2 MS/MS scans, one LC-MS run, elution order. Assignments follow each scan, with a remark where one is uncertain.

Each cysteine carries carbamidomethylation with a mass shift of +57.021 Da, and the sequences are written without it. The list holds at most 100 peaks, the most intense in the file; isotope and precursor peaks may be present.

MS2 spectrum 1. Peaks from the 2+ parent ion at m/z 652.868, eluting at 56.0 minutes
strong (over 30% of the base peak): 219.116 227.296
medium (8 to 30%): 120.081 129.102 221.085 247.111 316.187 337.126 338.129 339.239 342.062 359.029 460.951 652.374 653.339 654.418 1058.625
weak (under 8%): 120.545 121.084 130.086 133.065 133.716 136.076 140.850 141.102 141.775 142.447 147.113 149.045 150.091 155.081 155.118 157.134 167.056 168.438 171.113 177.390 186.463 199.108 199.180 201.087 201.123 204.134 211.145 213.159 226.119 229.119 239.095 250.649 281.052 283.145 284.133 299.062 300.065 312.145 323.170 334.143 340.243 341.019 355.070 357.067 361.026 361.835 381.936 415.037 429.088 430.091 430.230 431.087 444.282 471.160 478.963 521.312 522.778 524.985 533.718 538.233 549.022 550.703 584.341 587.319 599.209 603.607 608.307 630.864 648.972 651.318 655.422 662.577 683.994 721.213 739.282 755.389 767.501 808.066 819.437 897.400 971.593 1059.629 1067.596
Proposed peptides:
1. M(+15.99)VSGFIPLKPTV, low, 45%
Precursor neutral mass: 1303.721 Da
Labelled peaks:
- 120.081: Imm-F
- 121.084: Imm-F iso1
- 201.123: y2-H2O
- 219.116: a2
- 247.111: b2
- 316.187: y3
- 334.143: b3
- 339.239: internal PLK
- 340.243: internal PLK iso1
- 444.282: y4
- 538.233: b5
- 587.319: b6-CH4SO
- 767.501: y7
- 971.593: y9
- 1058.625: y10
- 1059.629: y10 iso1

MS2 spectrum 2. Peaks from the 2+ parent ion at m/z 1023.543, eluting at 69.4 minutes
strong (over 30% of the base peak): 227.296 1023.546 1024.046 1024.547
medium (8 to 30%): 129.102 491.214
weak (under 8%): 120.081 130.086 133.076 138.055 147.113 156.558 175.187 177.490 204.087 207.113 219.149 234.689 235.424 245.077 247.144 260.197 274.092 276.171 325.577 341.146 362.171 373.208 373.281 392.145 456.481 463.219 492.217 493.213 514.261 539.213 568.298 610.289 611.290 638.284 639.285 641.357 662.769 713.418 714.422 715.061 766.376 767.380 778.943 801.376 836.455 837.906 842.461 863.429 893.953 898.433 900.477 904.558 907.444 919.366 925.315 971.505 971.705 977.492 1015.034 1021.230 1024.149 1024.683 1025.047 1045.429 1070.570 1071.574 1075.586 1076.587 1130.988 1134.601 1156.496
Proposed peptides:
1. VFDEFKPLVEEPQN(+0.98)LIK, low, 60%
2. VFDEFKPLVEEPQ(+0.98)NLIK, very low, 35%
The fragments leave the site open.
Precursor neutral mass: 2045.071 Da
Labelled peaks for the first candidate:
- 120.081: Imm-F
- 129.102: y1-H2O
- 130.086: y1-NH3
- 147.113: y1
- 219.149: a2
- 247.144: b2
- 260.197: y2
- 341.146: internal PQN(+0.98)
- 362.171: b3
- 373.281: y3
- 392.145: internal FDE
- 463.219: a4
- 491.214: b4
- 492.217: b4 iso1
- 539.213: internal FDEF
- 568.298: internal PLVEE
- 610.289: a5
- 611.290: a5 iso1
- 638.284: b5
- 639.285: b5 iso1
- 713.418: y6
- 714.422: y6 iso1
- 766.376: b6
- 842.461: y7
- 863.429: b7
- 893.953: b15++
- 900.477: y15++
- 971.505: y8
- 1015.034: parent-NH3++
- 1023.546: parent++
- 1024.046: parent++ iso1
- 1024.547: parent++ iso2
- 1025.047: parent++ iso3
- 1070.570: y9
- 1071.574: y9 iso1
- 1075.586: b9
- 1076.587: b9 iso1

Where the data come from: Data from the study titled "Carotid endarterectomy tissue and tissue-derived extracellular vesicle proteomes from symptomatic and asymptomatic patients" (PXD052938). The sample comes from Homo sapiens. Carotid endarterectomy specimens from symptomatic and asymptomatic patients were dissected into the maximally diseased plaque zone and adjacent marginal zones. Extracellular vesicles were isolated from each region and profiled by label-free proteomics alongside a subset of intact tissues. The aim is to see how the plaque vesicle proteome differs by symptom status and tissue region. Tissue was pulverised and extracted in RIPA buffer. EVs were isolated by collagenase digestion, size exclusion chromatography and density gradient ultracentrifugation. Digestion used the PreOmics iST kit (Lys-C/trypsin). Label-free LC-MS/MS was run on an Orbitrap Exploris 480. Proteins were proteolysed with trypsin. Instrument and fragmentation method: Orbitrap Exploris 480, HCD.